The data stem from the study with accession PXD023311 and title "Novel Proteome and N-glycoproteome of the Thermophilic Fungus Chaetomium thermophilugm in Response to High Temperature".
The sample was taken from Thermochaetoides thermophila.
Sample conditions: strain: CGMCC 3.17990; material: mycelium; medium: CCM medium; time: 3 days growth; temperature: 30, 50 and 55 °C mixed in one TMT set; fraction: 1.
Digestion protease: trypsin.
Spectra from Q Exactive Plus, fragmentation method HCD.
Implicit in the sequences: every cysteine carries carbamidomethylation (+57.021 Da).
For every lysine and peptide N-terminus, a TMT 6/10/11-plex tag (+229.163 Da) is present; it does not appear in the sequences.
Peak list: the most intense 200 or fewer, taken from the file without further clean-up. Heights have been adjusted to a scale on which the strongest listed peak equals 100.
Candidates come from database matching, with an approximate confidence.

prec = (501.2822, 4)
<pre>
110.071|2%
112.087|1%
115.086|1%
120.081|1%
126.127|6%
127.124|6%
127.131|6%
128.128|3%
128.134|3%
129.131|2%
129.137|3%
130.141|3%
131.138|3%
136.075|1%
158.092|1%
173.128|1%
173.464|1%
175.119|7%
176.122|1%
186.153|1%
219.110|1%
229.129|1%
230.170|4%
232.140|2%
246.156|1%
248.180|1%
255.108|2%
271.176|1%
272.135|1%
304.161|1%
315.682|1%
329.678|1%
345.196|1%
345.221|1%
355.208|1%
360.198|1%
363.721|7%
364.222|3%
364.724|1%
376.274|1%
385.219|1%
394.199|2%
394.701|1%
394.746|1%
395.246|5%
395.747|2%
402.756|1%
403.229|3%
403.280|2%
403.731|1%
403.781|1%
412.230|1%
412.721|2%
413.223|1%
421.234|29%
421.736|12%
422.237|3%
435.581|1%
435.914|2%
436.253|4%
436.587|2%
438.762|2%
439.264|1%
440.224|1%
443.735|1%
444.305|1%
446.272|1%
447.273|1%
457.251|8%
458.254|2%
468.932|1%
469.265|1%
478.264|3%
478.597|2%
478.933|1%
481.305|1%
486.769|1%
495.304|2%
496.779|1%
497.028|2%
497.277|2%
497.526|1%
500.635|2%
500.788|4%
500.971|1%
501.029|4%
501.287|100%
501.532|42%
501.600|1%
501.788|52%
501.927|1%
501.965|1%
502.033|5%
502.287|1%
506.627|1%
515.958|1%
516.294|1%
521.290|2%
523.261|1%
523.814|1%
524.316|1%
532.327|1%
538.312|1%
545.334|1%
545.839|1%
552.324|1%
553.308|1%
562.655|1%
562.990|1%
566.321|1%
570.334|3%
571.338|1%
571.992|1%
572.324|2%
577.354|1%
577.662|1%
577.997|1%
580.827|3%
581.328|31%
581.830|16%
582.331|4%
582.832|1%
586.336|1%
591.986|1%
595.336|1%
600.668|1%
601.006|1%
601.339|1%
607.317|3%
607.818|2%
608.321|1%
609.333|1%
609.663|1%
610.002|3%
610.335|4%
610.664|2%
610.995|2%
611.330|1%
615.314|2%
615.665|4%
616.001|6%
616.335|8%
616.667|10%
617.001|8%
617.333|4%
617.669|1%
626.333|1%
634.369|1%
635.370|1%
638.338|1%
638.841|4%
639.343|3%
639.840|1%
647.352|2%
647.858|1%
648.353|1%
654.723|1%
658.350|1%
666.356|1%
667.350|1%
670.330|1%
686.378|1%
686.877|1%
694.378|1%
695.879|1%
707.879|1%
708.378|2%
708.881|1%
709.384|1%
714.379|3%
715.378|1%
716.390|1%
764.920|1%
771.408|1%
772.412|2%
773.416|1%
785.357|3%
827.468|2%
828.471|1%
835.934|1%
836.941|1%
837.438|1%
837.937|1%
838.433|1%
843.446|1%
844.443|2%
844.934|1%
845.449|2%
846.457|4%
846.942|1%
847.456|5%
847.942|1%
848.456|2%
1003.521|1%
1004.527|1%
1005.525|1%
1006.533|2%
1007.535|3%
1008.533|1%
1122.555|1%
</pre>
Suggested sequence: SKDSLGDDRLPANR, probability 0.99
PTMs: only the fixed ones | Chemical formula: C78[13C]8H146N24[15N]2O28 | Precursor error: -0.6 ppm | Share of listed intensity explained: 39% | Bonds covered: 11 of 13 | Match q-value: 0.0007 | Source protein: Ribosomal RNA-processing protein 1 (CTHT_0031510, G0S4M2) | Residues: 245-258 | Observed mass: 2001.100 Da
Labelled peaks:
175.119 → y1 +R
360.198 → y3 +AN
457.251 → y4 +P
229.129 → y4^2
570.334 → y5 +L
363.721 → y6^2 +R
421.234 → y7^2 +D
607.317 → y11^2
304.161 → y11^4
395.246 → b3^2 +SKD
438.762 → b4^2 +S
495.304 → b5^2 +L
523.814 → b6^2 +G
581.328 → b7^2 +D
638.841 → b8^2 +D
478.264 → b9^3 +R
515.958 → b10^3 +L
571.992 → b12^3 +PA
610.002 → b13^3 +N
158.092 → y1-17
272.135 → y2-17
440.224 → y4-17
553.308 → y5-17
355.208 → y6-17^2
412.230 → y7-18^2
412.721 → y7-17^2
572.324 → b7-18^2
708.378 → b9-17^2
764.920 → b10-17^2
496.779 → precursor-18^4
497.028 → precursor-17^4
385.219 → internal-DRL
112.087 → imm R-17
230.170 → intact tag
126.127 → reporter ion
127.124 → reporter ion
127.131 → reporter ion
128.128 → reporter ion
128.134 → reporter ion
129.131 → reporter ion
129.137 → reporter ion
130.141 → reporter ion
131.138 → reporter ion
176.122 → y1 13C
364.222 → y6^2 13C
364.724 → y6^2 13C2
395.747 → b3^2 13C
413.223 → y7-17^2 13C
421.736 → y7^2 13C
422.237 → y7^2 13C2
439.264 → b4^2 13C
458.254 → y4 13C
478.597 → b9^3 13C
478.933 → b9^3 13C2
497.277 → precursor-17^4 13C
497.526 → precursor-17^4 13C2
516.294 → b10^3 13C
524.316 → b6^2 13C
571.338 → y5 13C
581.830 → b7^2 13C
582.331 → b7^2 13C2
582.832 → b7^2 13C3
607.818 → y11^2 13C
608.321 → y11^2 13C2
610.335 → b13^3 13C
610.664 → b13^3 13C2
610.995 → b13^3 13C3
639.343 → b8^2 13C
639.840 → b8^2 13C2
708.881 → b9-17^2 13C
709.384 → b9-17^2 13C2